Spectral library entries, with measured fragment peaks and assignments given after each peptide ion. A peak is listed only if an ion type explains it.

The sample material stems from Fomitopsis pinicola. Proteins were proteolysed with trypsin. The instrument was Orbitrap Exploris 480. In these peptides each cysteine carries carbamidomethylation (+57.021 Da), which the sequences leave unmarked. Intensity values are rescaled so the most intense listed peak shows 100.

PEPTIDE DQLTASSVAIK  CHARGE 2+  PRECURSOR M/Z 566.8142
129.102 (67) y1-H2O
130.087 (11) y1-NH3
147.113 (11) y1
216.097 (7) a2
226.084 (11) b2-H2O
227.067 (19) b2-NH3
244.093 (100) b2
260.197 (7) y2
331.233 (12) y3
604.364 (14) y6
675.406 (28) y7
776.453 (52) y8
889.530 (36) y9
Confidence: very high, 99%

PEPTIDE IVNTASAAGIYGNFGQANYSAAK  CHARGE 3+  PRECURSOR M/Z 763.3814
120.081 (41) immonium F
129.102 (13) y1-H2O
130.086 (8) y1-NH3
136.076 (54) immonium Y
147.113 (10) y1
185.165 (89) a2
186.089 (7) int GQ
201.123 (7) y2-NH3
213.160 (100) b2
218.150 (10) y2
287.136 (9) int NTA
289.185 (7) y3
335.135 (9) int YGN
376.216 (11) y4
539.285 (11) y5
653.327 (13) y6
724.367 (25) y7
785.421 (8) b9
852.423 (10) y8
909.448 (44) y9
1056.509 (12) y10
1227.558 (17) y12
1390.630 (11) y13
Confidence: very high, 99%

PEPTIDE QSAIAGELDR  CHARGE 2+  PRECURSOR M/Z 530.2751
158.092 (12) y1-NH3
175.119 (71) y1
187.072 (11) int GE
188.104 (16) a2
198.088 (26) b2-H2O
201.124 (48) int LD-CO
216.098 (22) b2
229.119 (26) int LD
269.123 (16) b3-H2O
383.196 (17) b4-NH3
521.274 (38) parent-H2O²⁺
589.298 (65) y5
660.328 (100) y6
773.418 (35) y7
844.460 (50) y8
931.489 (27) y9
Confidence: very high, 99%